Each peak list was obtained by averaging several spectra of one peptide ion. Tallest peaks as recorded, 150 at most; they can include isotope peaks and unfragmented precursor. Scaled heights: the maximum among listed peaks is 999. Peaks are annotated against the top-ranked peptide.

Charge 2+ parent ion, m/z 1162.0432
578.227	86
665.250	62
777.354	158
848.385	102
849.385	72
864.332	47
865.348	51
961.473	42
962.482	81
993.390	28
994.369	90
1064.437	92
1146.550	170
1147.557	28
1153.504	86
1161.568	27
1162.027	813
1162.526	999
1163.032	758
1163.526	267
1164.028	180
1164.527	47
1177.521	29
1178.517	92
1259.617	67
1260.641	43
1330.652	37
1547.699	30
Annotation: 777.354 y7 | 848.385 y8 | 961.473 y9 | 1146.550 y11 | 1259.617 y12 | 1330.652 y13 | 578.227 b5 | 665.250 b6 | 864.332 b8 | 993.390 b9 | 1064.437 b10 | 1177.521 b11 | 1153.504 parent-NH3(2+) | 1162.027 parent(2+) | 849.385 y8+i | 865.348 b8+i | 1147.557 y11+i | 1162.526 parent(2+)+i | 1163.032 parent(2+)+2i | 1163.526 parent(2+)+3i | 1260.641 y12+i
Interpretation: VMAM[+15.9949]ESQAEALGQLATDDLEGK (uncertain) or VM[+15.9949]AMESQAEALGQLATDDLEGK (uncertain)
Positional isomers that this scan does not fully resolve.

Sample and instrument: This sample is of Zea mays origin. Frag. method: CID.